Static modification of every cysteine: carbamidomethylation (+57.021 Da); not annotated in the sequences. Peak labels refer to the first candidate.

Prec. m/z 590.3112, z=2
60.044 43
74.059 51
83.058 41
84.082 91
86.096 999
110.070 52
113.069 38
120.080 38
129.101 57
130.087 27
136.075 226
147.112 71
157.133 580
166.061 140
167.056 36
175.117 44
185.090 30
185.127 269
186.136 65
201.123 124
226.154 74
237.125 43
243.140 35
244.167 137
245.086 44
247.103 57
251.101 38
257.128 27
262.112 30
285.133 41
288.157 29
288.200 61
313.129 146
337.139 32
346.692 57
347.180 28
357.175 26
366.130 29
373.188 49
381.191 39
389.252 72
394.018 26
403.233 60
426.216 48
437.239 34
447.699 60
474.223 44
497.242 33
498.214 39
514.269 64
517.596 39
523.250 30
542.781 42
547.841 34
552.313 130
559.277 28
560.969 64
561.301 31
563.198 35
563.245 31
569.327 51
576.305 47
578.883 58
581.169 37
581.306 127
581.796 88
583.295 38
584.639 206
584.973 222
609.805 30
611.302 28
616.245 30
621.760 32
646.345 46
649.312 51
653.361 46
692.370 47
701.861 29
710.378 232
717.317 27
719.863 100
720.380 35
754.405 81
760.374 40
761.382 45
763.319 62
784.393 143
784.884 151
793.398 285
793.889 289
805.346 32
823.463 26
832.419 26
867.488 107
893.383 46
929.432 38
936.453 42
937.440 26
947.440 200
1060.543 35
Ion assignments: 147.112 is y(1)+ | 244.167 is y(2)+ | 569.327 is y(5)+ | 754.405 is y(7)+ | 867.488 is y(8)+ | 166.061 is b(1)+ | 313.129 is b(2)+ | 426.216 is b(3)+ | 497.242 is b(4)+ | 611.302 is b(5)+ | 936.453 is b(8)+ | 129.101 is y(1)-H2O+ | 130.087 is y(1)-NH3+ | 226.154 is y(2)-H2O+ | 552.313 is y(5)-NH3+ | 285.133 is a(2)+ | 583.295 is a(5)+ | 581.306 is prec-H2O++ | 581.796 is prec-NH3++ | 84.082 is imm. K-NH3 | 86.096 is imm. L/I | 110.070 is imm. H | 120.080 is imm. F
Best candidate: (fo)-HFLANPDLPK 0.85 / another sequence or form 0.15
Chemical formula: C55H82N14O15; Error: -0.5 ppm; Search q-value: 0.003; Measured neutral mass: 1178.608 Da

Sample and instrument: The sample was obtained from Morus alba. Sample details: material: suspension culture cells; extract: total protein, phenol extraction, tryptic digest; time: 48 h. Enzyme: trypsin. Precursors were fragmented using CID; instrument: 6550 iFunnel Q-TOF LC/MS.